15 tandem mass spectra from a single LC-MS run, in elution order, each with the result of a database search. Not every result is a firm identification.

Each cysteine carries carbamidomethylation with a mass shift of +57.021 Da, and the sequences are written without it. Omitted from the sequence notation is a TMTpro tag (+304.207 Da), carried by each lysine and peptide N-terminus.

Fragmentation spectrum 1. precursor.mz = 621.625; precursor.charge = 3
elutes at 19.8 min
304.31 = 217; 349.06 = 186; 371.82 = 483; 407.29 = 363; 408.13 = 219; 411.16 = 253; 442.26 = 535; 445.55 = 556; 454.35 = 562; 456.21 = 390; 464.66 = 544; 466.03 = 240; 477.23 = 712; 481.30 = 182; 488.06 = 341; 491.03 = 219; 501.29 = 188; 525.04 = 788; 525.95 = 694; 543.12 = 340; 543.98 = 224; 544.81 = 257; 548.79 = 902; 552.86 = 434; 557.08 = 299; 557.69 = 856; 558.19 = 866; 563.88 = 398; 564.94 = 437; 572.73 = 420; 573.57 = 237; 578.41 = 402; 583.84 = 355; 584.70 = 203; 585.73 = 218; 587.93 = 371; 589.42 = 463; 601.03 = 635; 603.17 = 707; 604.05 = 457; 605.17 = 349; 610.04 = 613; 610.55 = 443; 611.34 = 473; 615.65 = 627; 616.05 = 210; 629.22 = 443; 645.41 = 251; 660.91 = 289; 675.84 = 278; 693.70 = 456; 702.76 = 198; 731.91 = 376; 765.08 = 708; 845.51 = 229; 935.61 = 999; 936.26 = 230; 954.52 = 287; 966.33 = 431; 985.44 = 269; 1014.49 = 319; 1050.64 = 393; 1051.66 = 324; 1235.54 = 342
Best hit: HGENAN(deam)GESGQSTNR
Certainty: very strong, 98%
Mods: deamidation on N6
Calculated mass: 1861.8475 Da
Explained intensity: 20%
Observed mass: 1861.853 Da
Order taken from the database: G2-E3, N6-G7, S9-Q11, S12-R15
Ions assigned: 477.23 [y4], 1235.54 [y12], 442.26 [b1], 371.82 [b4++], 407.29 [b5++], 985.44 [b7], 558.19 [b8++], 693.70 [b11++], 645.41 [y6-NH3], 481.30 [b2-H2O], 702.76 [y14-NH3++ or y14-H2O++], 615.65 [prec-H2O+++]

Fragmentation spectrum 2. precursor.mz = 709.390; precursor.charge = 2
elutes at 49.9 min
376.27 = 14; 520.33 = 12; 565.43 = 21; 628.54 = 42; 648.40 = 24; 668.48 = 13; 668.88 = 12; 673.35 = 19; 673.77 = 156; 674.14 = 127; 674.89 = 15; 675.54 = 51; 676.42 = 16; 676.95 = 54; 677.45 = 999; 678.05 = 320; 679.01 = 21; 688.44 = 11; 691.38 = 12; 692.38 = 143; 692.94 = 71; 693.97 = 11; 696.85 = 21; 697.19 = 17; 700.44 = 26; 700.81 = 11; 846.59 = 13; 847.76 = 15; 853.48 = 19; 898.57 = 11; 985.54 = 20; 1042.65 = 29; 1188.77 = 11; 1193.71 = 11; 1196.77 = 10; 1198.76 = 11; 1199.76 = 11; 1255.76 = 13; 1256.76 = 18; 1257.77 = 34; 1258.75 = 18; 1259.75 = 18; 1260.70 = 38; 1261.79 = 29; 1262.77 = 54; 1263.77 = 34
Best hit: AGSWM(ox)GGK
Certainty: weak, 55%
Observed mass: 1416.765 Da
Ions assigned: 565.43 [y3], 985.54 [y6], 1042.65 [y7], 700.44 [prec-H2O++]

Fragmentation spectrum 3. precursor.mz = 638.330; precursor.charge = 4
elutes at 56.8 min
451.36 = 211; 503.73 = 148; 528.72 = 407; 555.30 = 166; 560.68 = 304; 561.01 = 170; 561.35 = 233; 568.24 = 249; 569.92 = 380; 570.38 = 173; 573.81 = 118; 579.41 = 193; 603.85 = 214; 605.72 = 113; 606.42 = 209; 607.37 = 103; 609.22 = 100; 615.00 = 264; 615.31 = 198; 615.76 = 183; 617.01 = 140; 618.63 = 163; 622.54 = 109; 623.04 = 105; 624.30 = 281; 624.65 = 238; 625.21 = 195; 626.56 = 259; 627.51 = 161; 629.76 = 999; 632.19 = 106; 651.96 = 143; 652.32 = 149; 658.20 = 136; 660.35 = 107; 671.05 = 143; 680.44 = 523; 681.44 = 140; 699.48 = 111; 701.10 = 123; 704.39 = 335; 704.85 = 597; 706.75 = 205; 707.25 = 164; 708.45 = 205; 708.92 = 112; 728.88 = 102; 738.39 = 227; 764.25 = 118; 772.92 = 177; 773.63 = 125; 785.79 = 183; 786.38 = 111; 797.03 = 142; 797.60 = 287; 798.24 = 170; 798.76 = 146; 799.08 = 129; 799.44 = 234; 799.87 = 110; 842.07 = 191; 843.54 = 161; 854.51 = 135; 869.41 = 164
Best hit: SCSVMHEALHNHYTQK
Certainty: very strong, 99%
Mods: only the fixed ones
Calculated mass: 2549.2764 Da
Explained intensity: 23%
Observed mass: 2549.291 Da
Order taken from the database: S1-V4, N11-H12
Ions assigned: 451.36 [y1], 579.41 [y2], 680.44 [y3], 843.54 [y4], 708.45 [y9++], 772.92 [y10++], 738.39 [b4], 869.41 [b5], 603.85 [b8++], 660.35 [b9++], 728.88 [b10++], 854.51 [b12++], 569.92 [b12+++], 681.44 [y3 M+1]

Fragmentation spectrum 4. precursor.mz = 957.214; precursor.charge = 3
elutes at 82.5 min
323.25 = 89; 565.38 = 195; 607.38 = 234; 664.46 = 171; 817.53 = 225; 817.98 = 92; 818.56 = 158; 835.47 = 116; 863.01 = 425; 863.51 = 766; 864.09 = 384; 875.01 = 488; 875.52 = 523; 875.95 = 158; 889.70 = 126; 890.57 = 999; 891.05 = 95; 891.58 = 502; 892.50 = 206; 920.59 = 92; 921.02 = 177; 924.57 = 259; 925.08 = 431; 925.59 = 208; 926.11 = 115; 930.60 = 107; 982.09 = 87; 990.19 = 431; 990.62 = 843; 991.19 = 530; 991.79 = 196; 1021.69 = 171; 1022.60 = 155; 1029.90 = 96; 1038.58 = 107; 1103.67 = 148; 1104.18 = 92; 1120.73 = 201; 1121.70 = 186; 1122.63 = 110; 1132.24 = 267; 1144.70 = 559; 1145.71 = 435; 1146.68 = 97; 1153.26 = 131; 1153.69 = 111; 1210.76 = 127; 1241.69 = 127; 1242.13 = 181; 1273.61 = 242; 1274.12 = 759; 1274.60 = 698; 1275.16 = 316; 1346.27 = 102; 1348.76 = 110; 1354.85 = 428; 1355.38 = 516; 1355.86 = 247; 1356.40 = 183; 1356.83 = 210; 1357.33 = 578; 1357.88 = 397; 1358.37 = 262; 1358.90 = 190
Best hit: no reliable match
Observed mass: 2868.620 Da

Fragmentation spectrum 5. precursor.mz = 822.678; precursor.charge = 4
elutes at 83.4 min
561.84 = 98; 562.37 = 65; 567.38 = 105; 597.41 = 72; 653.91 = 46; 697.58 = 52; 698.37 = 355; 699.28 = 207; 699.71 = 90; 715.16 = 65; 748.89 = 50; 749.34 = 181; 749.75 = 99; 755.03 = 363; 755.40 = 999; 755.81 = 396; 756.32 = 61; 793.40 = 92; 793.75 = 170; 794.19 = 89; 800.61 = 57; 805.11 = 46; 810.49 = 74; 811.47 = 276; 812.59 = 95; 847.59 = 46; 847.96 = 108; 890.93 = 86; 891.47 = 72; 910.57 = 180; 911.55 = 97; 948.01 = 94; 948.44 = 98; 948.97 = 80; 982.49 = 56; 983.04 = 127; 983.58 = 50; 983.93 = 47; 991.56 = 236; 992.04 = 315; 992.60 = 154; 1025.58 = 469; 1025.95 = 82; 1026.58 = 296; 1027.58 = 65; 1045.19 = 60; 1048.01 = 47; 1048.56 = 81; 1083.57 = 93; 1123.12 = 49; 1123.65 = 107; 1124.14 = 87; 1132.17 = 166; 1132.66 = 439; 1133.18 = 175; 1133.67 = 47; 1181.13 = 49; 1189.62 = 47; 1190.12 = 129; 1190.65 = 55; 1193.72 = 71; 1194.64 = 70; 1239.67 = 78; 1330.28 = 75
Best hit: unidentified
Observed mass: 3286.683 Da

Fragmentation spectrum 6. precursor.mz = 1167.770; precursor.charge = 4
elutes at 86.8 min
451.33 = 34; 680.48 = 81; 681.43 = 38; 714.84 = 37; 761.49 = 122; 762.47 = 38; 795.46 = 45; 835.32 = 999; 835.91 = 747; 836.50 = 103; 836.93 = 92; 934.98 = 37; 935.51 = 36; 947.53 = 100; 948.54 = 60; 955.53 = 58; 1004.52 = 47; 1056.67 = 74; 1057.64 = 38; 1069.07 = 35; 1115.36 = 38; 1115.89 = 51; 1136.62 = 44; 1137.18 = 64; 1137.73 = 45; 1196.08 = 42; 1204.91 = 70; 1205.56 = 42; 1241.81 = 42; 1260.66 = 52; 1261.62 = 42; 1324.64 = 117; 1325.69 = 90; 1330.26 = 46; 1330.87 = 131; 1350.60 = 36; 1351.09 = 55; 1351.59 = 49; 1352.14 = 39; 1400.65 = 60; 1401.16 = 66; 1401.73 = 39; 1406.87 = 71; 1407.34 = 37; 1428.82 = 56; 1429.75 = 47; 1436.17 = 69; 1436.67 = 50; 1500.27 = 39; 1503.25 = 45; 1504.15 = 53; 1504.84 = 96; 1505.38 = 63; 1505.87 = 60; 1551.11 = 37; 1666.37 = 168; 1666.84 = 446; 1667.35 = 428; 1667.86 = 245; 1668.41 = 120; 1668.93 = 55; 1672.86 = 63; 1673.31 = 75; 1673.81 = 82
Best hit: LQSGAWGCCPFTQAVCCEDHIHCCPAGFTCDTQK with an M+1 precursor
Certainty: moderate, 75%
Observed mass: 4667.051 Da (M+1 peak)
Ions assigned: 451.33 [y1], 680.48 [y3], 795.46 [y4], 955.53 [y5], 1056.67 [y6], 1260.66 [y8], 1428.82 [y10], 1350.60 [y19++], 761.49 [b5], 947.53 [b6], 1004.52 [b7], 1324.64 [b9], 835.32 [b12++], 681.43 [y3 M+1], 762.47 [b5 M+1], 948.54 [b6 M+1], 1057.64 [y6 M+1], 1325.69 [b9 M+1], 1429.75 [y10 M+1]

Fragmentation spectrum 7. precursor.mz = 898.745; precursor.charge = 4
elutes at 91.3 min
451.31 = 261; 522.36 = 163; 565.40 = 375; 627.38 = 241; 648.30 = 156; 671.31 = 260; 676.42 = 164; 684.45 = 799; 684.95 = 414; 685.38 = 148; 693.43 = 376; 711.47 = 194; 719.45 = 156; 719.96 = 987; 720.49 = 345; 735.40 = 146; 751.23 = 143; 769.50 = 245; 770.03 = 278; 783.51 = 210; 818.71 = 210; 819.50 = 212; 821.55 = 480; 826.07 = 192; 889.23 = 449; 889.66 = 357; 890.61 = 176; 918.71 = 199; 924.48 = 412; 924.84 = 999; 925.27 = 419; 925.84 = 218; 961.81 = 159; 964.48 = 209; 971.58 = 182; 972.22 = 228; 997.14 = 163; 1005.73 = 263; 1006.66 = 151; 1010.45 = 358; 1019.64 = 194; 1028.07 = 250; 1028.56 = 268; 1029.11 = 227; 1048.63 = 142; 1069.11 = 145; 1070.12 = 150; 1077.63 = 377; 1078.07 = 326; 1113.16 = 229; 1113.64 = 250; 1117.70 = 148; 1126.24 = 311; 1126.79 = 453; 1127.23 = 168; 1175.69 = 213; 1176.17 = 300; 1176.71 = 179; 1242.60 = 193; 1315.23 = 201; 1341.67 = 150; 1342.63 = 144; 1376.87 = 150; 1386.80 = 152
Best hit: TQGGSQTN(deam)YVLQTEELVANKQQNK
Certainty: strong, 85%
Could also be: TQGGSQ(deam)TNYVLQTEELVANKQQNK - very weak, 10%
Positional isomers that this scan does not fully resolve.
Mods: deamidation on N8
Calculated mass: 3590.9362 Da
Explained intensity: 42%
Observed mass: 3590.951 Da
Order taken from the database: T1-G4, Q6-T7, N8-Y9, L11-Q12, T13-E15
Ions assigned under the best match: 451.31 [y1], 565.40 [y2], 693.43 [y3], 821.55 [y4], 627.38 [y5++], 684.45 [y6++], 719.96 [y7++], 769.50 [y8++], 826.07 [y9++], 1005.73 [y12++], 1126.24 [y14++], 751.23 [y14+++], 1176.17 [y15++], 1315.23 [y17++], 648.30 [b4], 735.40 [b5], 964.48 [b7], 1242.60 [b9], 1341.67 [b10], 971.58 [b15++], 1028.07 [b16++], 1077.63 [b17++], 1113.16 [b18++], 676.42 [y3-NH3], 1342.63 [b10 M+1]

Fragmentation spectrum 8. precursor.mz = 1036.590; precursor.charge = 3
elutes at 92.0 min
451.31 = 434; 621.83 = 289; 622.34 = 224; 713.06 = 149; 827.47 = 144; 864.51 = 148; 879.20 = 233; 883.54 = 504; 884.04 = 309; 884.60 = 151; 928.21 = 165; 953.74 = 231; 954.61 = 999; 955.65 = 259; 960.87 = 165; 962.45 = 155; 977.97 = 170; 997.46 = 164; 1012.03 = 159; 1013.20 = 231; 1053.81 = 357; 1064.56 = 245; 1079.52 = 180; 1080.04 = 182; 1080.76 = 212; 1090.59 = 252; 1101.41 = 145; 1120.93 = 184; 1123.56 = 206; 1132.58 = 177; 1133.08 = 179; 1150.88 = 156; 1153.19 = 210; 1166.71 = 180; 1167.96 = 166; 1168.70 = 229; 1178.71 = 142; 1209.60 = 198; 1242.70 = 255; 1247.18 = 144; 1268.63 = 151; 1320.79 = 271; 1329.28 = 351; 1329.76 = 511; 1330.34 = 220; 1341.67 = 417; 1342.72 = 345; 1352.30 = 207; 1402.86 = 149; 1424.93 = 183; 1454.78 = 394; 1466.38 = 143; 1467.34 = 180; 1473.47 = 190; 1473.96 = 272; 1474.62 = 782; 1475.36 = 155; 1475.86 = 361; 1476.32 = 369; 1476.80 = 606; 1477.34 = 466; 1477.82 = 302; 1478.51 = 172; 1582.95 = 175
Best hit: TQ(deam)GGSQTNYVLQTEELVAKK
Certainty: weak, 40%
Could also be: TQGGSQ(deam)TNYVLQTEELVAKK - weak, 40%; TQGGSQTN(deam)YVLQTEELVAKK - very weak, 20%
Positional isomers that this scan does not fully resolve.
Observed mass: 3106.748 Da
Ions assigned under the best match: 451.31 [y1], 883.54 [y2], 954.61 [y3], 1053.81 [y4], 1166.71 [y5], 1424.93 [y7], 713.06 [y7++], 884.04 [y10++], 864.51 [b6], 1079.52 [b8], 1242.70 [b9], 1341.67 [b10], 1454.78 [b11], 1582.95 [b12], 1329.28 [b19++], 962.45 [b15-H2O++], 955.65 [y3 M+1], 1342.72 [b10 M+1]

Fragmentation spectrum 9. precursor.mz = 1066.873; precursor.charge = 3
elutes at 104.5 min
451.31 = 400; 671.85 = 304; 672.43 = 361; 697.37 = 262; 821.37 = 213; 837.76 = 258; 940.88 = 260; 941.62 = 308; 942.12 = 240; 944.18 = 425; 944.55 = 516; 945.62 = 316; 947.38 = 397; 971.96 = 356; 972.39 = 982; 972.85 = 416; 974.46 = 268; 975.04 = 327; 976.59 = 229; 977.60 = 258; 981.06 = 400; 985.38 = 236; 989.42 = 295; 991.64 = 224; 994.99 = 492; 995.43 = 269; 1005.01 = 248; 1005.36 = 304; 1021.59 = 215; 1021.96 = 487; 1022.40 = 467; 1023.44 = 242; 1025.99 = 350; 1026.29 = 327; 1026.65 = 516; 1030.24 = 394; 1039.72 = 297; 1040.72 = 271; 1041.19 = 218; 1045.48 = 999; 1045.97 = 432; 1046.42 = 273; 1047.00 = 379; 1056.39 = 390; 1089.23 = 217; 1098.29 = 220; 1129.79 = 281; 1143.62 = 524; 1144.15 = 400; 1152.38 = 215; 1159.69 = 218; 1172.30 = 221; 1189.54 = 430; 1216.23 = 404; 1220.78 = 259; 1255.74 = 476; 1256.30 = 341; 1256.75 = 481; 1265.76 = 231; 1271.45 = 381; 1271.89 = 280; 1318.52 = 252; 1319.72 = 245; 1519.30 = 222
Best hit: IEIWVMHEIGGPNVESCGEGTM(ox)K with an M+1 precursor
Certainty: moderate, 65%
Observed mass: 3197.597 Da (M+1 peak)
Ions assigned: 451.31 [y1], 1189.54 [y8], 1318.52 [y9], 671.85 [b8++], 940.88 [b14++], 1005.36 [b15++], 1039.72 [b16-H2O++]

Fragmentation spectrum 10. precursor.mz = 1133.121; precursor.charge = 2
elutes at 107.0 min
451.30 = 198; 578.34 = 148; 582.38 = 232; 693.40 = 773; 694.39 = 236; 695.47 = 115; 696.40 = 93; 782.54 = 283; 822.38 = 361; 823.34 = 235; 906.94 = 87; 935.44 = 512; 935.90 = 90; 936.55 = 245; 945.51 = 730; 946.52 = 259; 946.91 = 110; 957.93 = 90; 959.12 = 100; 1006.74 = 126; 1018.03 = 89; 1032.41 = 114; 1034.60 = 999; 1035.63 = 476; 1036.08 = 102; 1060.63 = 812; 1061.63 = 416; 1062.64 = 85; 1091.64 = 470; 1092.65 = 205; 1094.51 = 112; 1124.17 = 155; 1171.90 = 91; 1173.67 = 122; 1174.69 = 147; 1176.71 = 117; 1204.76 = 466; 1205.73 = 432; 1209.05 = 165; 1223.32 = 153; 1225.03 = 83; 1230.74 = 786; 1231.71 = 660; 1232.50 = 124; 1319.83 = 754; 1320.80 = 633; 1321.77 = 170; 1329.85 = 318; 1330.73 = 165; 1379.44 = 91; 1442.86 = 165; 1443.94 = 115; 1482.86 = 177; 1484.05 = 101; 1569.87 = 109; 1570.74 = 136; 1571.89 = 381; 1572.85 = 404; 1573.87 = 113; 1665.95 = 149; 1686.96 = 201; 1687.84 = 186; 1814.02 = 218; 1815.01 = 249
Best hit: SSVDELVGIDYSLMK with an M+1 precursor
Certainty: very strong, 99%
Mods: only the fixed ones
Calculated mass: 2263.2267 Da
Explained intensity: 82%
Observed mass: 2264.227 Da (M+1 peak)
Order taken from the database: S1-V3
Ions assigned: 582.38 [y2], 695.47 [y3], 782.54 [y4], 945.51 [y5], 1060.63 [y6], 1173.67 [y7], 1230.74 [y8], 1329.85 [y9], 1442.86 [y10], 1571.89 [y11], 1686.96 [y12], 578.34 [b3], 693.40 [b4], 822.38 [b5], 935.44 [b6], 1034.60 [b7], 1091.64 [b8], 1204.76 [b9], 1319.83 [b10], 1482.86 [b11], 1569.87 [b12], 1814.02 [b14], 1176.71 [a9], 451.30 [a2 or y1], 694.39 [b4 M+1], 823.34 [b5 M+1], 946.52 [y5 M+1], 1035.63 [b7 M+1], 1061.63 [y6 M+1], 1092.65 [b8 M+1], 1205.73 [b9 M+1], 1231.71 [y8 M+1], 1320.80 [b10 M+1], 1330.73 [y9 M+1], 1443.94 [y10 M+1], 1484.05 [b11 M+1], 1572.85 [y11 M+1], 1687.84 [y12 M+1], 1815.01 [b14 M+1]

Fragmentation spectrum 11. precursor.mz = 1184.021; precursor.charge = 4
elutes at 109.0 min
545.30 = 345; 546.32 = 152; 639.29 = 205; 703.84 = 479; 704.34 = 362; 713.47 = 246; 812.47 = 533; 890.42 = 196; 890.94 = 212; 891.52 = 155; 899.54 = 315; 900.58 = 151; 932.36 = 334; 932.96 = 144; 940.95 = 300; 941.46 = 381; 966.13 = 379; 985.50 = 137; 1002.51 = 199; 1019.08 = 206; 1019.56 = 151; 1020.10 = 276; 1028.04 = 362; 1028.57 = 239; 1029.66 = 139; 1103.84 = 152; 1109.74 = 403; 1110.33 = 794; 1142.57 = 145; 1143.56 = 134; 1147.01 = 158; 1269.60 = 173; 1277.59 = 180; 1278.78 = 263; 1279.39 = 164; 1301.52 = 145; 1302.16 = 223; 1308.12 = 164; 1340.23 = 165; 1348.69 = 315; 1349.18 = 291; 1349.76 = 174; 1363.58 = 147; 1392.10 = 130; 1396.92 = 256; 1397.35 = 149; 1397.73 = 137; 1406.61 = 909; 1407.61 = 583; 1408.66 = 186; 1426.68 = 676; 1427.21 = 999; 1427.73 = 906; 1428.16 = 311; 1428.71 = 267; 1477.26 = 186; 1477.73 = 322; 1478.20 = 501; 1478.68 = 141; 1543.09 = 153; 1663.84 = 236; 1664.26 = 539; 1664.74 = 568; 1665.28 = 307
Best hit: HFSYYCDEPFETPSGSYWDYIHCTQDGWSPAVPCLR with an M+1 precursor
Certainty: weak, 50%
Could also be: HFSYYCDEPFETPSGSYWDYIHCTQ(deam)DGWSPAVPCLR - very weak, 25%
Either deamidation, or the instrument picked a heavier isotope.
Observed mass: 4732.055 Da (M+1 peak)
Ions assigned under the best match: 545.30 [y4], 812.47 [y7], 899.54 [y8], 1142.57 [y10], 1426.68 [y24++], 1477.26 [y25++], 1663.84 [y28++], 1109.74 [y28+++], 1002.51 [b5], 1277.59 [b7], 639.29 [b7++], 1406.61 [b8], 703.84 [b8++], 940.95 [b12++], 1279.39 [b18++], 1278.78 [b28+++], 1340.23 [b30+++], 1396.92 [b32+++], 890.42 [b11++ or y22+++], 985.50 [y25+++ or b5-NH3], 546.32 [y4 M+1], 900.58 [y8 M+1], 1407.61 [b8 M+1]

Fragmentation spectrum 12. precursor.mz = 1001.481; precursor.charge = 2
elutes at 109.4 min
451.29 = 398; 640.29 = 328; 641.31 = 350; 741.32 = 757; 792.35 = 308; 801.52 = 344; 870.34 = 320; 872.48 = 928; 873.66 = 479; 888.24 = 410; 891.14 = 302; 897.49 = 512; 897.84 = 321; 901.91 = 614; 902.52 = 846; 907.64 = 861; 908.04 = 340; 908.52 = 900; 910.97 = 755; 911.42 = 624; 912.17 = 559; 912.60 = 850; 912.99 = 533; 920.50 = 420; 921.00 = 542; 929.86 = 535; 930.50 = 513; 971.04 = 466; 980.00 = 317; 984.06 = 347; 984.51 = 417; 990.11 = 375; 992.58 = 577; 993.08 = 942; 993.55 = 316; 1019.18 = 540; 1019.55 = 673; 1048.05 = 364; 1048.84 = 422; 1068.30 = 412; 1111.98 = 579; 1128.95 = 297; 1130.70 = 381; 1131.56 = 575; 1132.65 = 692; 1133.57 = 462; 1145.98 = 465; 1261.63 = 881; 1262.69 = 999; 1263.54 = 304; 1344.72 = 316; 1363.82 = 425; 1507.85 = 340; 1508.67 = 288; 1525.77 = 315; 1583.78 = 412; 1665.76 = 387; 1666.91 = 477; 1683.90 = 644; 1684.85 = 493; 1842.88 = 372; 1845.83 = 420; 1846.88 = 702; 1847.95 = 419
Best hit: GEYFAFLETYGTHY
Certainty: very strong, 99%
Mods: only the fixed ones
Calculated mass: 2000.9481 Da
Explained intensity: 26%
Observed mass: 2000.947 Da
Order taken from the database: G1-F4, G11-T12, H13-Y14
Ions assigned: 640.29 [y5], 741.32 [y6], 870.34 [y7], 1130.70 [y9], 801.52 [b4], 872.48 [b5], 1019.55 [b6], 1132.65 [b7], 1261.63 [b8], 1525.77 [b10], 1683.90 [b12], 1344.72 [b9-H2O], 992.58 [prec-H2O++], 873.66 [b5 M+1], 1133.57 [b7 M+1], 1684.85 [b12 M+1]

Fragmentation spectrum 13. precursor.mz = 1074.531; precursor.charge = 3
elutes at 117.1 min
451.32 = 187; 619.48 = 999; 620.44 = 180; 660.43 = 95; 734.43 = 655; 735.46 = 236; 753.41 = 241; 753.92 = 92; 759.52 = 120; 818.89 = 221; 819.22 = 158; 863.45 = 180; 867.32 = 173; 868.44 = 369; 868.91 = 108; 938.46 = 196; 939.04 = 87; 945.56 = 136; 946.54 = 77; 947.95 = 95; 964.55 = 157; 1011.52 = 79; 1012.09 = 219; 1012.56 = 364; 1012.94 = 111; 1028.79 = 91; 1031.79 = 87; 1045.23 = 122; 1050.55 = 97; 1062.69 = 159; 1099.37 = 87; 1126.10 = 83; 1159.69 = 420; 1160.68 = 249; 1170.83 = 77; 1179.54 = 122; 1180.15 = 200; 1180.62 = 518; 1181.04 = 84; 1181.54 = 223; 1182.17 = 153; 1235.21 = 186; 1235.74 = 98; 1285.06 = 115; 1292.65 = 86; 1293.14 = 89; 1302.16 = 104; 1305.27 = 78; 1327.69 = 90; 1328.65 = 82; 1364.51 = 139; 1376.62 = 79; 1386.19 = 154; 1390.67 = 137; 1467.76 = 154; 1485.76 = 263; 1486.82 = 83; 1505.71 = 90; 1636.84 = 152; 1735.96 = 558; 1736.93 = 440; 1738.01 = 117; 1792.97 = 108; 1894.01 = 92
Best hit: LLNNWDVCADMVGTFTDTEDPAK with an M+1 precursor
Certainty: very weak, 35%
Observed mass: 3220.571 Da (M+1 peak)
Ions assigned: 451.32 [y1], 619.48 [y3], 734.43 [y4], 863.45 [y5], 964.55 [y6], 1180.62 [y8], 1327.69 [y9], 1485.76 [y11], 1031.79 [y16++], 759.52 [b4], 945.56 [b5], 1159.69 [b7], 1390.67 [b9], 1505.71 [b10], 1636.84 [b11], 818.89 [b11++], 1735.96 [b12], 868.44 [b12++], 1792.97 [b13], 1894.01 [b14], 947.95 [b14++], 1179.54 [b18++], 1467.76 [y11-H2O], 938.46 [b14-H2O++], 1012.09 [b15-H2O++], 1170.83 [b18-H2O++], 1235.21 [b19-H2O++], 1292.65 [b20-H2O++], 1376.62 [b22-H2O++], 620.44 [y3 M+1], 735.46 [y4 M+1], 1160.68 [b7 M+1], 1328.65 [y9 M+1], 1486.82 [y11 M+1], 1736.93 [b12 M+1]

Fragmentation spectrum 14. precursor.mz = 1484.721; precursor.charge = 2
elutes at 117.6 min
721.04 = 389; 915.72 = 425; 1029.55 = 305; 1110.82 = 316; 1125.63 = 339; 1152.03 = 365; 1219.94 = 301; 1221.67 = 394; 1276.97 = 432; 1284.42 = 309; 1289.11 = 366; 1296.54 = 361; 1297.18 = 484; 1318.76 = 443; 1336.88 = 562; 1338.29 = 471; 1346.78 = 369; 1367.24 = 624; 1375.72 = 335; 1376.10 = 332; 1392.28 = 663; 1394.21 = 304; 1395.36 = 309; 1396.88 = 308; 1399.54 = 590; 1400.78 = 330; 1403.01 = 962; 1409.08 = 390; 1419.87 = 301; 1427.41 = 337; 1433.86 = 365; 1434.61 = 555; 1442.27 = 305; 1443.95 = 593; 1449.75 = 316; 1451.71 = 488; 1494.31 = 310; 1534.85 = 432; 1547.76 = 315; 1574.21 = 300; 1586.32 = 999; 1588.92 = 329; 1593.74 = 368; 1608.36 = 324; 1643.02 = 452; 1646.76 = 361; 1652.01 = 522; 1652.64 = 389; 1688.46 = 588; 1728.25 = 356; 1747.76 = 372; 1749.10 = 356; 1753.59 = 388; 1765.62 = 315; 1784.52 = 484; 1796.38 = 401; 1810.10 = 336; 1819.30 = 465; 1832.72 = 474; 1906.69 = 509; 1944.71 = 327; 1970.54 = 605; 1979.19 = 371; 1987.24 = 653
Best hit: ALSPAFELSQWSSTEYSTWTESR with an M+1 precursor
Certainty: weak, 55%
Could also be: PLPTFPTSECTSDVEPDTREMVR - very weak, 15%
The fragments do not clearly separate these candidates.
Observed mass: 2967.427 Da (M+1 peak)
Ions assigned under the best match: 1029.55 [y8], 1346.78 [y11], 1433.86 [y12], 1747.76 [y14], 1534.85 [b11], 1810.10 [b14]

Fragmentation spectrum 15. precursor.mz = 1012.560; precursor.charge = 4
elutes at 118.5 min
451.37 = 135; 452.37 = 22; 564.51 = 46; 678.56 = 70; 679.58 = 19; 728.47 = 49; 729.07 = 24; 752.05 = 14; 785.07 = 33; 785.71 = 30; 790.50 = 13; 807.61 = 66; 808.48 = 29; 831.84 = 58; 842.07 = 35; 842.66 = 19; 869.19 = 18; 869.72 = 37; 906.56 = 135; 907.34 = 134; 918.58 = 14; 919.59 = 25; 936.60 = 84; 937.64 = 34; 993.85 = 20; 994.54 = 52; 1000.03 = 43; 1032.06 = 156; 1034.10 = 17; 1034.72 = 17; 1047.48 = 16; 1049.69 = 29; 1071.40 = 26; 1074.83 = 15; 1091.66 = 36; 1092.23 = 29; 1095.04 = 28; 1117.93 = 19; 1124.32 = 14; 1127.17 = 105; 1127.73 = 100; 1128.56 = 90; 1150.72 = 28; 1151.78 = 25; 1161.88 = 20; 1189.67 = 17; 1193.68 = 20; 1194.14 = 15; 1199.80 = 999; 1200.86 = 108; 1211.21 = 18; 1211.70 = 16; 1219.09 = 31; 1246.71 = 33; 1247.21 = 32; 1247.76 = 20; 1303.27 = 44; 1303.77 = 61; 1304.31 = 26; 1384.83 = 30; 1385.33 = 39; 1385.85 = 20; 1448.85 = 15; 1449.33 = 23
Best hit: YIKDDVILNEPSADAPAALYQTIEENIK with an M+1 precursor
Certainty: moderate, 70%
Could also be: YIKDDVILNEPSADAPAALYQ(deam)TIEENIK - very weak, 10%
Observed mass: 4046.211 Da (M+1 peak)
Ions assigned under the best match: 451.37 [y1], 564.51 [y2], 678.56 [y3], 807.61 [y4], 936.60 [y5], 1049.69 [y6], 1150.72 [y7], 728.47 [b7++], 785.07 [b8++], 842.07 [b9++], 906.56 [b10++], 1091.66 [b14++], 1127.17 [b15++], 1246.71 [b18++], 1303.27 [b19++], 1384.83 [b20++], 919.59 [y5-NH3], 452.37 [y1 M+1], 679.58 [y3 M+1], 808.48 [y4 M+1], 937.64 [y5 M+1], 1151.78 [y7 M+1]

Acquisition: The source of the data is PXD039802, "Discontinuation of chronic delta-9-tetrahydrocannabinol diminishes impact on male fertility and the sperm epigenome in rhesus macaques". Species of origin: Macaca mulatta. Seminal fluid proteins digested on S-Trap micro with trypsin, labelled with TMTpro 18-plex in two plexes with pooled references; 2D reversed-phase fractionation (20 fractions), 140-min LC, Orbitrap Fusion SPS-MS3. Proteolysis: trypsin. Acquisition was done on Orbitrap Fusion. Fragment m/z values are accurate only to about 0.5.